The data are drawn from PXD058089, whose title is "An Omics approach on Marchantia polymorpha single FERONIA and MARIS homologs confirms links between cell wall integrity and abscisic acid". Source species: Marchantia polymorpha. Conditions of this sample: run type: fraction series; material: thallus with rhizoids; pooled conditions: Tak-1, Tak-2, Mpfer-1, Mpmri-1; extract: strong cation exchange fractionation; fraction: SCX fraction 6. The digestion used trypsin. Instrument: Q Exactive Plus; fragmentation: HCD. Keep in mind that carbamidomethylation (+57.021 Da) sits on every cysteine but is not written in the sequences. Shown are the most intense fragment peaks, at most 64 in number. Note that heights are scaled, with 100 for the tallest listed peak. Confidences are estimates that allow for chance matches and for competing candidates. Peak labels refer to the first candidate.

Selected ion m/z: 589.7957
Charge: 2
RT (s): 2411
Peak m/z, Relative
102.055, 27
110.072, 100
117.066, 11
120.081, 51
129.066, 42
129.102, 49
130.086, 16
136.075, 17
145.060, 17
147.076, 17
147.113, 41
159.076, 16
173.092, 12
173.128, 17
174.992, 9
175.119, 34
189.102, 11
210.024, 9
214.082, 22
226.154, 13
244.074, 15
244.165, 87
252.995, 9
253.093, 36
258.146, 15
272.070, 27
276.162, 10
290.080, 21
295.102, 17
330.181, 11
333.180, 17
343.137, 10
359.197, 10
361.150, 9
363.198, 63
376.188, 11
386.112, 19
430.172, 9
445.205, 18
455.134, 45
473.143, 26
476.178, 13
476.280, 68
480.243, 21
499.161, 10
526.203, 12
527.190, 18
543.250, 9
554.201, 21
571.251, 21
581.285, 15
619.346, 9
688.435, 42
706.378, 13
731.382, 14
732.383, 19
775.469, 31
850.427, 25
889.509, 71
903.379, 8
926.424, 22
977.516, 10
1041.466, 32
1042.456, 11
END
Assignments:
175.119,y1 +R
363.198,y3 +ST
476.280,y4 +I
688.435,y6 +VI
775.469,y7 +S
889.509,y8 +N
290.080,b2 +EC
272.070,b2-H2O
386.112,b3-H2O
473.143,b4-H2O
102.055,a1
581.285,parent-NH3²⁺
Assignment: ECNSVIISTR
How sure: firm, 99%
Competing matches: none
Mods: only the fixed ones; Calculated monoisotopic mass: 1177.5761 Da; Precursor mass error: +0.6 ppm; Order not fixed by the main ion series: E1-C2, V5-I6, S8-T9